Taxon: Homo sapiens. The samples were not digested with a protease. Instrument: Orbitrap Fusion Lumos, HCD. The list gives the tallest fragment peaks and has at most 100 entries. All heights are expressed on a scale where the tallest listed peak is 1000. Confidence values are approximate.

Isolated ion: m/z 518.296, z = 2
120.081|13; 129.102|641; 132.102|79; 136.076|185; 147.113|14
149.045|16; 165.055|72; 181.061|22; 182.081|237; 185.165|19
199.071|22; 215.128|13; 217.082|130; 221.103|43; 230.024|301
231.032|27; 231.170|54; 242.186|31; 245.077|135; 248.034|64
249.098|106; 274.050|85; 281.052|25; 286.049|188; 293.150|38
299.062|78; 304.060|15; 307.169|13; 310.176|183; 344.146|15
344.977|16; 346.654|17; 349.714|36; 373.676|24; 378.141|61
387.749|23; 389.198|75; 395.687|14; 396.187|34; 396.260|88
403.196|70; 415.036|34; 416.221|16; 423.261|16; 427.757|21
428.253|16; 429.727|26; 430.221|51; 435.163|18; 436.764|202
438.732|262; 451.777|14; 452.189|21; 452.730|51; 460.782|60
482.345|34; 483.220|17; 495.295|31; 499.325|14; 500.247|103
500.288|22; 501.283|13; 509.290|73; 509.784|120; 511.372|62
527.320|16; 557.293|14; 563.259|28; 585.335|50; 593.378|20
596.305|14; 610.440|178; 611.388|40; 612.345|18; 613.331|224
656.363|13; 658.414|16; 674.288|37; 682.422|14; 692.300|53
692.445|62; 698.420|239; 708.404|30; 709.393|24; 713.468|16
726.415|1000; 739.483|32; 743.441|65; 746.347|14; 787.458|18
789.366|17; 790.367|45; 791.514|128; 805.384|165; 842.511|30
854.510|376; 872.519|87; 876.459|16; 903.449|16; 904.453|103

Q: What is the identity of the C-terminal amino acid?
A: Tyrosine (Y).

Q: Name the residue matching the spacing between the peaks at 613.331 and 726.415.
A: A difference of 113.084 is observed; it matches leucine or isoleucine (L/I), residue mass 113.084.

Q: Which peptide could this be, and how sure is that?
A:
- DEVRLLKY (high)

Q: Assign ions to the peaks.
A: y1 = 182.081, y2 = 310.176, y3 = 423.261, y5 = 692.445, y6 = 791.514, y6^2+ = 396.260, y7^2+ = 460.782, b2 = 245.077, b3 = 344.146, b4 = 500.247, b5 = 613.331, b5^2+ = 307.169, b6 = 726.415, b7 = 854.510, b7^2+ = 427.757, y2-NH3 = 293.150, y6-NH3^2+ = 387.749, y7-H2O^2+ = 451.777, b4-NH3 = 483.220, b5-NH3 = 596.305, b6-H2O = 708.404, b6-NH3 = 709.393, a2 = 217.082, a5 = 585.335, a6 = 698.420, precursor-H2O^2+ = 509.290, precursor-NH3^2+ = 509.784, internal LK = 242.186, internal VRLL = 482.345, internal RLLK = 511.372, Imm-Y = 136.076

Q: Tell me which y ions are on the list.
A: y1, y2, y3, y5, y6 and y7.

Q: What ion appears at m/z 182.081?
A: Ion: y1. m/z: 182.081. Corresponds to the last residue (Y), charge 1+.

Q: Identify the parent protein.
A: Nuclear pore complex protein Nup107 (NUP107, P57740), residues 342 to 349.

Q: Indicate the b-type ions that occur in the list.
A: b2, b3, b4, b5, b6 and b7.